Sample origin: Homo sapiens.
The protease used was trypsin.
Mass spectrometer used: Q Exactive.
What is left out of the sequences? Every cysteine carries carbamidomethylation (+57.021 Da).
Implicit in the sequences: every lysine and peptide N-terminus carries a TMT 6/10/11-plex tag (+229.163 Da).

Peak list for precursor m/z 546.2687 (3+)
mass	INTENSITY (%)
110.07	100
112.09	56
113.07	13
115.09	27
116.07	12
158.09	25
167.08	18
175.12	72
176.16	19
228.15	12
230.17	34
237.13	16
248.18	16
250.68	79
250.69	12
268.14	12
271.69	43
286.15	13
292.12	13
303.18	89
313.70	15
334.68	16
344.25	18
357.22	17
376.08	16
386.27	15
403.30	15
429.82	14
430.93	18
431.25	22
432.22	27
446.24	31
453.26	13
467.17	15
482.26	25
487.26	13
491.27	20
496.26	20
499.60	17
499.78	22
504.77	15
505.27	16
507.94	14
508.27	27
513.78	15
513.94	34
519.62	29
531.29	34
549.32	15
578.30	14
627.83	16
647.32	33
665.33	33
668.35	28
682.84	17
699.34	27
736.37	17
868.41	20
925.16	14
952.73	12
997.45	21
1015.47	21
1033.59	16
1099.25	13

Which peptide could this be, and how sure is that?
RRES[Phospho]MHVEQR 99%

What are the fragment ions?
imm H at 110.07; imm R-NH3 at 112.09; y1-NH3 at 158.09; y1 at 175.12; intact tag at 230.17; b2(2+) at 271.69; y2-NH3 at 286.15; y2 at 303.18; y5(2+) at 334.68; b1 at 386.27; y3 at 432.22; b6-H3PO4(2+) at 504.77; y4 at 531.29; y5 at 668.35; y7-H3PO4 at 868.41; y8-H3PO4 at 997.45

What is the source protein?
Calpain-15 (CAPN15, O75808), residues 453 to 462.

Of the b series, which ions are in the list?
b1 and b2.